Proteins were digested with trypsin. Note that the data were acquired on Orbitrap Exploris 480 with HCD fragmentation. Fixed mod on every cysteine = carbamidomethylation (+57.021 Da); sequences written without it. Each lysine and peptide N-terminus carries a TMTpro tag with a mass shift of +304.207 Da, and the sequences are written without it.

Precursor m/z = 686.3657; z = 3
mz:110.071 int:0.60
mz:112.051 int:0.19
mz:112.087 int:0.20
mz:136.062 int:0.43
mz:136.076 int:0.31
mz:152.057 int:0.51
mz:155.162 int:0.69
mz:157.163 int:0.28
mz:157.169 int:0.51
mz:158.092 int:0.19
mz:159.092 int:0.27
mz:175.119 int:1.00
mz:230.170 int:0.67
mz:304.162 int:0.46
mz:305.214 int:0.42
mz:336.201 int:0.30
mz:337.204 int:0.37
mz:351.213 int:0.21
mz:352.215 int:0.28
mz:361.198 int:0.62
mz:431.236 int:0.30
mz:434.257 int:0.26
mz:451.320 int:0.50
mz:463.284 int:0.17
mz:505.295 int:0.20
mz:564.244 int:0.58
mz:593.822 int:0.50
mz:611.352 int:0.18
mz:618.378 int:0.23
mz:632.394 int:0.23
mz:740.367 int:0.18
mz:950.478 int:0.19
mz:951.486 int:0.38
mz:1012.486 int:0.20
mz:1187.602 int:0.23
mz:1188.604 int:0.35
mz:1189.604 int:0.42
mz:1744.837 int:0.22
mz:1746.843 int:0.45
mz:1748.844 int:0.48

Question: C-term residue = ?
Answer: It is arginine (R).

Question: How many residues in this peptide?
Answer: The peptide has 12 residues.

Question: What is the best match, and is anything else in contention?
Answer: EALAQKEDMEER (99%)

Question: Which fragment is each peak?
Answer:
* 112.087 = imm R-NH3
* 158.092 = y1-NH3+
* 175.119 = y1+
* 304.162 = y2+
* 305.214 = cleaved tag
* 434.257 = b1+
* 505.295 = b2+
* 564.244 = y4+
* 618.378 = b3+